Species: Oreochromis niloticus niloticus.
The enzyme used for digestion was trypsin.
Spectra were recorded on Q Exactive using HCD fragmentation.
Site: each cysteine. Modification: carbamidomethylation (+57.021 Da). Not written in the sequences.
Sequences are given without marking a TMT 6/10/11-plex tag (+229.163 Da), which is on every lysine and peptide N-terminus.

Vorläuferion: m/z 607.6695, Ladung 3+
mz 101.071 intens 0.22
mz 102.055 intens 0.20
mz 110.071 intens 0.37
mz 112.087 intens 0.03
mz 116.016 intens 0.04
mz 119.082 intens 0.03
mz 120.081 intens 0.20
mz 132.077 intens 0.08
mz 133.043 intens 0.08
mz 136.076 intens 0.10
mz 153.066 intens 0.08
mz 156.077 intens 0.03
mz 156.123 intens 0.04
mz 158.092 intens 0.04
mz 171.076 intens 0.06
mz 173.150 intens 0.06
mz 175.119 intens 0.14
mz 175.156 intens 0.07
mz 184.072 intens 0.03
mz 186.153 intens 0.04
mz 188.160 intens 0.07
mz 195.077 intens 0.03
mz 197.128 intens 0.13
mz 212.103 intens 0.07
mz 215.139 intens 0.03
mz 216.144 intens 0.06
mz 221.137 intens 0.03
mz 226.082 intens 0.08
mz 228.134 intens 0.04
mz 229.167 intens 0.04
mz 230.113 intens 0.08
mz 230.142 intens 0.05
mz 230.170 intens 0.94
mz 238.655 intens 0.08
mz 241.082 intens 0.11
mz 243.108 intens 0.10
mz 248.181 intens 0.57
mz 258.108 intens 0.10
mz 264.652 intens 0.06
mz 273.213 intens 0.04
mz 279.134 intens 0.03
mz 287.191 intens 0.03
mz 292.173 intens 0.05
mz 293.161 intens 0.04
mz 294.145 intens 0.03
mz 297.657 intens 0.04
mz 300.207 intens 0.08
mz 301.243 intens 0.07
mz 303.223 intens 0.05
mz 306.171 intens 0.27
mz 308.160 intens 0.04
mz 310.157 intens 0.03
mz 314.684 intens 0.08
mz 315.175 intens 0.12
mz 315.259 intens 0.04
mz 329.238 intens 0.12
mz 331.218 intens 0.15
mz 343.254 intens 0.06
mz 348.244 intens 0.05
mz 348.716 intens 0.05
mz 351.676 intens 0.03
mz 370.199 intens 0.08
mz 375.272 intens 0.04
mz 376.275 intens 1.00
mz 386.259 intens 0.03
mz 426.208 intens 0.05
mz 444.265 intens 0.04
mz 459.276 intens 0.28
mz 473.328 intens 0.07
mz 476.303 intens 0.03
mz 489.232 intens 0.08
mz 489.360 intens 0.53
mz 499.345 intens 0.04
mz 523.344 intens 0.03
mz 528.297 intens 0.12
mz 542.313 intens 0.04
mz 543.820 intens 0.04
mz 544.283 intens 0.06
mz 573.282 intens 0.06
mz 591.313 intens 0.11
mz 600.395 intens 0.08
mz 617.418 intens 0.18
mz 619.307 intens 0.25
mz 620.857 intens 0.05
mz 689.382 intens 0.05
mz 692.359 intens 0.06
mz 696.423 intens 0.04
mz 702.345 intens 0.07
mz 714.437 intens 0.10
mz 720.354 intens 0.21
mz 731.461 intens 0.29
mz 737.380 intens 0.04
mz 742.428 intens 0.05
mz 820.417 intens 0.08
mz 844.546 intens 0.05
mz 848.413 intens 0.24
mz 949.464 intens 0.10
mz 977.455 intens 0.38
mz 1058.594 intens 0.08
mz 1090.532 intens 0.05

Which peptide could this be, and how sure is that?
  TQCTQEINQLK (0.99)

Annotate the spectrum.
[(376.275, "y1"), (230.170, "tag ion"), (489.360, "y2"), (977.455, "b6"), (731.461, "y4"), (459.276, "b2"), (619.307, "b3"), (848.413, "b5"), (101.071, "Q immonium"), (720.354, "b4"), (102.055, "E immonium"), (617.418, "y3"), (331.218, "b1"), (591.313, "a3"), (949.464, "a6"), (714.437, "y4-NH3"), (600.395, "y3-NH3"), (133.043, "C(cam) immonium"), (820.417, "a5"), (702.345, "b4-H2O"), (692.359, "a4"), (844.546, "y5"), (1090.532, "b7"), (303.223, "a1"), (737.380, "y10-NH3²⁺")]

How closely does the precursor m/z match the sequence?
Against the calculated m/z of 607.6695, the error is -0.1 ppm.